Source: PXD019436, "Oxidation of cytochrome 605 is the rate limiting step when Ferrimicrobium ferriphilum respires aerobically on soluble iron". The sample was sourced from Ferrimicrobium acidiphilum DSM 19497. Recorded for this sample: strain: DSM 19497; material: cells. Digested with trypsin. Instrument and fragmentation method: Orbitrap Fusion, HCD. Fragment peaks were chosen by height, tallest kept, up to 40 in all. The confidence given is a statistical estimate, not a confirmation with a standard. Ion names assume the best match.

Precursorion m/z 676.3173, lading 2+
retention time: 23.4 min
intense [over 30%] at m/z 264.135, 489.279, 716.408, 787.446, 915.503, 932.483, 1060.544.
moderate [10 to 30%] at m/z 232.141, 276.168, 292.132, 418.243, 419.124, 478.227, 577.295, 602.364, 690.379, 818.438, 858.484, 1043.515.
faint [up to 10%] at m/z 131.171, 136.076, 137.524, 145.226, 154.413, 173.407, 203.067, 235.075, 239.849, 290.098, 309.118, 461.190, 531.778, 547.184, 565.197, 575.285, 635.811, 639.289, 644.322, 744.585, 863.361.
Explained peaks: {"232.141": "y2 +GR", "418.243": "y4 +SV", "489.279": "y5 +A", "602.364": "y6 +L", "716.408": "y7 +N", "787.446": "y8 +A", "858.484": "y9 +A", "915.503": "y10 +G", "531.778": "y11++ +M[Oxidation]", "575.285": "y12++ +S", "203.067": "b2 +SD", "290.098": "b3 +S", "565.197": "b6 +M[Oxidation]GA", "863.361": "b9 +ANL", "419.124": "b4-H2O", "547.184": "b6-H2O", "644.322": "precursor-CH4SO++", "235.075": "internal SM[Oxidation]"}
Match: SDSM[Oxidation]GAANLASVGR [99%]
Precursor mass error: +0.2 ppm; Cleavages seen: 10 of 13; Protein match: RDD family protein (FEAC_29600, A0A0D8FQS1); Species: Ferrimicrobium acidiphilum; Neutral mass: 1350.620 Da; Order not fixed by the main ion series: S1-D2, S11-V12, G13-R14